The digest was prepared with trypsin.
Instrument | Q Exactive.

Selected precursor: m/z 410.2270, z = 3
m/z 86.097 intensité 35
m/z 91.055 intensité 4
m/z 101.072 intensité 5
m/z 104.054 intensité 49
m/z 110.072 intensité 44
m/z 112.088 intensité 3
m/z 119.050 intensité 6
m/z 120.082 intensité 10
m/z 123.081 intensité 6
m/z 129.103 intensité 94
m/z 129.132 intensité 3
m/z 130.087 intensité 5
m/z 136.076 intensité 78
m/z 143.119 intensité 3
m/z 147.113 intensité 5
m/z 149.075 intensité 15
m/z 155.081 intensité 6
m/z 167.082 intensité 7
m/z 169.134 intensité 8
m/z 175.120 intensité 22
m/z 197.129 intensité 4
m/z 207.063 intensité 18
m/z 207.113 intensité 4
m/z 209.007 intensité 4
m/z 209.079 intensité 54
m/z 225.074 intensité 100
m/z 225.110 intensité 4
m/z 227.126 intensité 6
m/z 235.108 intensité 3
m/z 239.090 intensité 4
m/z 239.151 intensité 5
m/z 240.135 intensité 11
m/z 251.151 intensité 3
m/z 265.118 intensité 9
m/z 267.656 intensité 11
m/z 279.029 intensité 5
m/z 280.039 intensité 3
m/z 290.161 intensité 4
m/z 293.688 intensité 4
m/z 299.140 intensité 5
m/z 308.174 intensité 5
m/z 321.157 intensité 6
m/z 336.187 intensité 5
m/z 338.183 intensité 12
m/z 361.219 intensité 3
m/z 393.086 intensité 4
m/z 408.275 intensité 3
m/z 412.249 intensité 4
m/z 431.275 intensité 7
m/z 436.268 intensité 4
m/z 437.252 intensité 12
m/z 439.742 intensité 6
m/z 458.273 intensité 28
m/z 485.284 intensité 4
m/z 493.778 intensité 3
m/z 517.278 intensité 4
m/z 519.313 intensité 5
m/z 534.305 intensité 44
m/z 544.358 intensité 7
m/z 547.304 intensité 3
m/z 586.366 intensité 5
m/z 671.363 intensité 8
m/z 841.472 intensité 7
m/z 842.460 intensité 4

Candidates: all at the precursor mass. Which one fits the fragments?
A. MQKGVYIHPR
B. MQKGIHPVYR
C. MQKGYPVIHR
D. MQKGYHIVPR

Select B (MQKGIHPVYR). In terms of matched b and y ions, the counts are 3 for A, 9 for B, 3 for C and 3 for D.

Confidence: almost certain
Explained peaks: y1 = 175.12, y2 = 338.18, y3 = 437.25, y4 = 534.31, y4++ = 267.66, y5 = 671.36, y5++ = 336.19, y7 = 841.47, y8++ = 485.28, y2-NH3 = 321.16, y4-NH3 = 517.28, internal GIH = 308.17, internal KGIH = 436.27, imm(L/I) = 86.10, imm(Q) = 101.07, imm(M) = 104.05, imm(H) = 110.07, imm(R-NH3) = 112.09, imm(Y) = 136.08